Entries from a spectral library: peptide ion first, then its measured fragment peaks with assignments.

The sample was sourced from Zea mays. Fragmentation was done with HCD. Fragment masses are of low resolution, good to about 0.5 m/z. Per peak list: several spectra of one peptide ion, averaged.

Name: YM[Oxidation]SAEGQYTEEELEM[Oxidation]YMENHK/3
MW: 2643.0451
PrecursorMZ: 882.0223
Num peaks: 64
129.09 238
130.13 251 y1-NH3+
136.07 593 Imm-Y
147.08 179
159.04 151
175.19 146
187.17 235
215.19 211
219.19 134
230.09 999
231.08 151
244.13 134
247.05 217
259.09 138
270.21 133
272.19 138
284.24 172 y2+
298.23 136
311.11 295 b2+
316.21 173
370.28 136 a3+
398.20 254 b3+ or y3+
430.34 134
447.19 149
451.27 141 b4-H2O+
473.28 139
475.21 163
527.31 228 y4+
533.44 254
633.85 136
658.43 234 y5+
659.50 147
689.41 141
690.30 194
692.29 146
719.48 145
737.44 136
766.46 145
774.38 226 b13++
783.43 218 b7+
787.14 135
796.48 136
821.46 343 y6+
828.65 138
848.43 142
849.91 300 y13++
855.58 232
872.77 268
891.55 183
904.49 147
967.57 137
968.48 192 y7+
978.66 181
1024.31 195 y16++
1033.45 162
1079.52 133 y8-H2O+ or y17-H2O++
1097.51 191 y8+
1107.64 216
1167.72 229 y19++
1169.53 135
1170.70 155
1206.71 163
1210.55 146 y9+
1335.66 147
P(correct): 0.95

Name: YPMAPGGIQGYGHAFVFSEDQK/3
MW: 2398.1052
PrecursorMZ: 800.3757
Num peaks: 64
129.41 281
135.98 538 Imm-Y
147.09 126 y1+
153.03 180
155.12 137
171.16 133
175.11 150
183.12 147
200.21 685
201.14 409
212.14 151
228.15 279
229.12 439
233.21 272 a2+
240.21 133
257.20 180 y2-H2O+
258.24 386 y2-NH3+
261.19 257 b2+
275.20 194 y2+
297.22 332
300.22 413
319.35 147
374.22 211 b3-H2O+
390.23 152 y3+
392.23 178 b3+
393.23 143
421.31 153
435.24 214 a4+
463.33 278 b4+
504.30 226
505.41 150
603.40 159
604.36 139
606.36 171 y5+
753.41 319 y6+
791.58 122
852.45 156 y7+
863.58 221 y15++
867.54 169
920.68 200 y17++
936.51 147
937.51 187
938.56 219
960.63 142
969.29 999 y18++
999.55 204 y8+
1004.83 259 y19++
1008.62 134
1035.59 119
1036.56 180
1065.67 419
1066.65 437
1070.60 213 y9+
1136.58 125
1137.56 260
1138.57 134
1178.81 130
1179.67 120
1184.63 143
1264.67 136 y11+
1284.69 166
1371.72 510
1372.74 288
1484.86 123 y13+
P(correct): 0.99

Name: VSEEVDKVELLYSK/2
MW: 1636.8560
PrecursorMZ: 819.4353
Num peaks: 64
120.07 277
129.10 999 y1-H2O+
130.13 379
136.12 673 Imm-Y
147.10 660 y1+
159.07 344 a2+
169.01 224 b2-H2O+
175.05 471
183.12 222
185.09 283
187.10 371 b2+
195.04 378
199.17 387
200.08 444
201.10 385
213.16 539
216.10 311
217.08 444
226.06 356
228.10 411
234.08 956 y2+
244.08 400
249.07 274
259.02 291
284.12 232
298.09 435 b3-H2O+
310.17 263
316.06 231 b3+
338.33 220
346.09 341
358.06 385
361.09 223
374.05 234
397.10 744 y3+
426.73 270 y7++
445.18 545 b4+
455.18 260
472.12 241
510.24 361 y4+
511.31 238
544.22 265 b5+
560.20 314
585.26 360
593.42 223
623.37 293 y5+
717.25 357
726.36 480 y12++
752.42 373 y6+
769.76 670 y13++
773.36 522
787.19 294 b7+
797.44 230
810.43 371 precursor-H2O++
851.46 365 y7+
868.61 272
886.28 246 b8+
902.51 229
979.51 416 y8+
1094.50 738 y9+
1095.49 434 y9+ iso1
1128.53 321 b10+
1193.49 261 y10+
1194.68 336
1241.63 366 b11+
P(correct): 0.99